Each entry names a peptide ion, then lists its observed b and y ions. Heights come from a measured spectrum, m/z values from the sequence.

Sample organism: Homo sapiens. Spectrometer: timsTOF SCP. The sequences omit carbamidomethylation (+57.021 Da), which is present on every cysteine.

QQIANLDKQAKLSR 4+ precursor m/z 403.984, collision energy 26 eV
m/z 262.151 intensidad 39 y2
m/z 375.235 intensidad 62 y3
m/z 415.764 intensidad 45 y7++
m/z 441.246 intensidad 50 b4
m/z 473.277 intensidad 100 y8++
m/z 503.330 intensidad 10 y4
m/z 529.819 intensidad 52 y9++
m/z 574.367 intensidad 53 y5
m/z 702.426 intensidad 13 y6
m/z 830.521 intensidad 42 y7
m/z 945.548 intensidad 57 y8

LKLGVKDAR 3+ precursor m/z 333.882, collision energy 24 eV
m/z 246.156 intensidad 62 y2
m/z 361.183 intensidad 47 y3
m/z 489.278 intensidad 52 y4
m/z 588.346 intensidad 30 y5
m/z 645.368 intensidad 100 y6
m/z 758.452 intensidad 64 y7

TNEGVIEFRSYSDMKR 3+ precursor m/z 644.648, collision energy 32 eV
m/z 216.098 intensidad 12 b2
m/z 303.214 intensidad 14 y2
m/z 345.140 intensidad 22 b3
m/z 400.192 intensidad 10 y6++
m/z 402.162 intensidad 9 b4
m/z 434.254 intensidad 29 y3
m/z 501.230 intensidad 13 b5
m/z 521.759 intensidad 5 y8++
m/z 549.281 intensidad 6 y4
m/z 567.283 intensidad 12 b10++
m/z 595.293 intensidad 38 y9++
m/z 614.314 intensidad 14 b6
m/z 636.313 intensidad 22 y5
m/z 659.814 intensidad 30 y10++
m/z 692.331 intensidad 5 b12++
m/z 716.356 intensidad 100 y11++
m/z 765.890 intensidad 49 y12++
m/z 794.401 intensidad 80 y13++
m/z 799.377 intensidad 14 y6
m/z 858.922 intensidad 52 y14++
m/z 886.409 intensidad 9 y7
m/z 915.944 intensidad 9 y15++

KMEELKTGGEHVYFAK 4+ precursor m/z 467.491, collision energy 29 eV
m/z 218.150 intensidad 55 y2
m/z 365.218 intensidad 37 y3
m/z 382.708 intensidad 62 y6++
m/z 389.185 intensidad 23 b3
m/z 447.229 intensidad 55 y7++
m/z 487.752 intensidad 41 b9++
m/z 528.282 intensidad 58 y4
m/z 552.274 intensidad 12 b10++
m/z 554.775 intensidad 46 y10++
m/z 618.822 intensidad 63 y11++
m/z 620.803 intensidad 47 b11++
m/z 627.350 intensidad 19 y5
m/z 631.312 intensidad 100 b5
m/z 670.337 intensidad 48 b12++
m/z 675.364 intensidad 53 y12++
m/z 1108.542 intensidad 27 y10

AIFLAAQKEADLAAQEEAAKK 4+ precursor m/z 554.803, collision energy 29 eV
m/z 332.197 intensidad 53 b3
m/z 346.245 intensidad 86 y3
m/z 417.282 intensidad 46 y4
m/z 437.735 intensidad 100 y8++
m/z 473.254 intensidad 63 y9++
m/z 529.796 intensidad 58 y10++
m/z 546.325 intensidad 55 y5
m/z 675.367 intensidad 100 y6
m/z 687.349 intensidad 60 y13++
m/z 803.426 intensidad 47 y7
m/z 874.463 intensidad 65 y8
m/z 886.463 intensidad 61 y17++
m/z 945.500 intensidad 54 y9
m/z 1173.611 intensidad 36 y11

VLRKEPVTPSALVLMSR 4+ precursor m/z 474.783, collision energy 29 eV
m/z 262.151 intensidad 12 y2
m/z 362.229 intensidad 30 b6++
m/z 369.261 intensidad 25 b3
m/z 393.191 intensidad 67 y3
m/z 462.287 intensidad 100 b8++
m/z 497.356 intensidad 29 b4
m/z 506.276 intensidad 69 y4
m/z 510.814 intensidad 26 b9++
m/z 554.330 intensidad 21 b10++
m/z 589.848 intensidad 26 b11++
m/z 605.344 intensidad 56 y5
m/z 626.398 intensidad 21 b5
m/z 646.390 intensidad 15 b12++
m/z 822.520 intensidad 20 b7
m/z 923.567 intensidad 12 b8

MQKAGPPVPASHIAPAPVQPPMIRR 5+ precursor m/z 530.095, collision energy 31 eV
m/z 258.634 intensidad 71 b5++
m/z 260.106 intensidad 17 b2
m/z 307.160 intensidad 58 b6++
m/z 355.686 intensidad 52 b7++
m/z 385.229 intensidad 75 y6++
m/z 388.201 intensidad 34 b3
m/z 405.221 intensidad 62 b8++
m/z 449.258 intensidad 47 y7++
m/z 459.238 intensidad 36 b4
m/z 516.260 intensidad 71 b5
m/z 547.319 intensidad 100 y9++
m/z 582.837 intensidad 54 y10++
m/z 613.313 intensidad 45 b6
m/z 631.364 intensidad 75 y11++
m/z 666.882 intensidad 45 y12++
m/z 672.397 intensidad 54 y5
m/z 710.365 intensidad 17 b7
m/z 723.424 intensidad 57 y13++
m/z 769.450 intensidad 13 y6
m/z 809.434 intensidad 42 b8
m/z 897.509 intensidad 34 y7
m/z 939.506 intensidad 38 b19++
m/z 996.577 intensidad 27 y8

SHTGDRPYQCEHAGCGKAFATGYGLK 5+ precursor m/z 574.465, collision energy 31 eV
m/z 225.098 intensidad 80 b2
m/z 317.218 intensidad 37 y3
m/z 326.146 intensidad 39 b3
m/z 327.651 intensidad 39 b6++
m/z 383.167 intensidad 25 b4
m/z 428.732 intensidad 34 y8++
m/z 457.709 intensidad 50 b8++
m/z 464.250 intensidad 44 y9++
m/z 480.282 intensidad 49 y4
m/z 498.194 intensidad 40 b5
m/z 537.303 intensidad 27 y5
m/z 601.754 intensidad 54 b10++
m/z 638.351 intensidad 100 y6
m/z 654.295 intensidad 36 b6
m/z 665.335 intensidad 37 y13++
m/z 666.275 intensidad 35 b11++
m/z 700.853 intensidad 45 y14++
m/z 709.388 intensidad 52 y7
m/z 798.834 intensidad 37 b14++
m/z 856.456 intensidad 14 y8
m/z 878.849 intensidad 5 b15++
m/z 907.360 intensidad 14 b16++
m/z 927.493 intensidad 30 y9
m/z 971.408 intensidad 22 b17++